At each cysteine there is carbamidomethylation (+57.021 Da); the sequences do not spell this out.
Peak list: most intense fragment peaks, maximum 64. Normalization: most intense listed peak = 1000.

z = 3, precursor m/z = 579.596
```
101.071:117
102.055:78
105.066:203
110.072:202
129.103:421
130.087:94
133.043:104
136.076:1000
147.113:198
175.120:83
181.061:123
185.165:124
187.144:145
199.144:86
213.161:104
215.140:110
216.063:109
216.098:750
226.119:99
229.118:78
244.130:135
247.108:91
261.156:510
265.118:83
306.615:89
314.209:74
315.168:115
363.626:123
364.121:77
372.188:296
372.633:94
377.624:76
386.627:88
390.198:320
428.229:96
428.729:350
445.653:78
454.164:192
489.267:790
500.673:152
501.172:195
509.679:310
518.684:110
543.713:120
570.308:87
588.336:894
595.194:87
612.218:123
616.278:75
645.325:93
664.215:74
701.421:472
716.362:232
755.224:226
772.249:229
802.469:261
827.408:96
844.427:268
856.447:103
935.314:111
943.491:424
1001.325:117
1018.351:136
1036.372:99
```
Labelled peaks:
- 147.113: y1
- 261.156: y2
- 390.198: y3
- 489.267: y4
- 588.336: y5
- 701.421: y6
- 802.469: y7
- 612.218: b5
- 306.615: b5++
- 772.249: b6
- 386.627: b6++
- 935.314: b7
- 1036.372: b8
- 518.684: b8++
- 129.103: y1-H2O
- 130.087: y1-NH3
- 244.130: y2-NH3
- 372.188: y3-H2O
- 595.194: b5-NH3
- 755.224: b6-NH3
- 377.624: b6-H2O++
- 1018.351: b8-H2O
- 509.679: b8-H2O++
- 101.071: a1
- 185.165: int LV-CO
- 187.144: int TL-CO
- 199.144: int VV
- 213.161: int LV
- 215.140: int TL
- 229.118: int VE
- 247.108: int YT-H2O
- 265.118: int YT
- 314.209: int TLV
- 102.055: imm E
- 110.072: imm H
- 133.043: imm C(cam)
- 136.076: imm Y
Candidate peptides:
* QEHCGCYTLVVENK (99%)
PTMs: only the fixed ones; Chemical formula: C72H113N21O25S2; Intensity explained: 65%; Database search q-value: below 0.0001; From protein: Myosin light chain kinase, smooth muscle (Mylk, Q6PDN3); Protein positions: 1324-1337; Taxon: Mus musculus; Measured neutral mass: 1735.766 Da; Order taken from the database: Q1-G5
Probably mixed in: SQVQASYTFK (2+), giving b2 216.098, b3 315.168, y5 645.325, y6 716.362, y7 844.427, y8 943.491

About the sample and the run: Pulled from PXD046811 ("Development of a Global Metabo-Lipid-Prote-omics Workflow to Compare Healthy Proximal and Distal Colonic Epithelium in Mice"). Organism(s): Mus musculus. The sample: genotype: wild type; health: healthy. Protease: trypsin. Recorded with HCD fragmentation (instrument: Q Exactive HF-X).